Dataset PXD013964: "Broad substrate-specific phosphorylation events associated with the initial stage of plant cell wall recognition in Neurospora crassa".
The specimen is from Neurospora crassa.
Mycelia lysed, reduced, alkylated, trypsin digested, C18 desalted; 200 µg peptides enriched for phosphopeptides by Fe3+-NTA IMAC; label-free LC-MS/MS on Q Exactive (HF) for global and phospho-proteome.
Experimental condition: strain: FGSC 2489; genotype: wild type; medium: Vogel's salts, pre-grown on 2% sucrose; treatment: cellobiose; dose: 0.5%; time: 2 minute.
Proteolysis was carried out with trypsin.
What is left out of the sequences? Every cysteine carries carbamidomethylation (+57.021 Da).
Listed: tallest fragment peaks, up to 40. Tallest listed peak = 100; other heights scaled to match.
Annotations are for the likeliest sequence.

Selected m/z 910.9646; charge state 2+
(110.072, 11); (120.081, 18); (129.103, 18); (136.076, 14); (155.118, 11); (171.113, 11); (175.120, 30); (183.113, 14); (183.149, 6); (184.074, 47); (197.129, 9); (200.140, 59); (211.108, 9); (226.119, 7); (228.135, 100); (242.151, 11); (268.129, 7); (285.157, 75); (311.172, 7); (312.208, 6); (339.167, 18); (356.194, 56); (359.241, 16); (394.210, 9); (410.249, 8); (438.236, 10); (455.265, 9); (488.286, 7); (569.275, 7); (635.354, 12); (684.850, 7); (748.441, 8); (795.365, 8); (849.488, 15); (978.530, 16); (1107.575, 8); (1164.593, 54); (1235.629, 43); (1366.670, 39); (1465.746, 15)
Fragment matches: 228.135 b2, 285.157 b3, 200.140 a2, 356.194 b4, 1164.593 y10, 1235.629 y11, 1366.670 y12, 175.120 y1, 339.167 b4-NH3, 120.081 immonium F, 359.241 y3, 978.530 y8, 849.488 y7, 1465.746 y13, 635.354 y5, 171.113 internal LG, 242.151 internal LGA, 438.236 b5-NH3, 455.265 b5, 211.108 b2-NH3, 1107.575 y9, 748.441 y6, 268.129 b3-NH3, 488.286 y4, 569.275 b6-NH3
Best match: NLGAVMAGEETLFEAIR
Match confidence: 99%
Could also be: n/a
PTMs: none
Molecular formula: C79H129N21O26S
Theoretical neutral mass: 1819.9138 Da
Precursor error: +0.4 ppm
Intensity explained: 78%
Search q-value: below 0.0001
Source protein: Large ribosomal subunit protein uL1m (mrpl1, Q1K699)
Residues: 146-162
Observed mass: 1819.915 Da
Residues the ladder does not order: N1-L2, A15-I16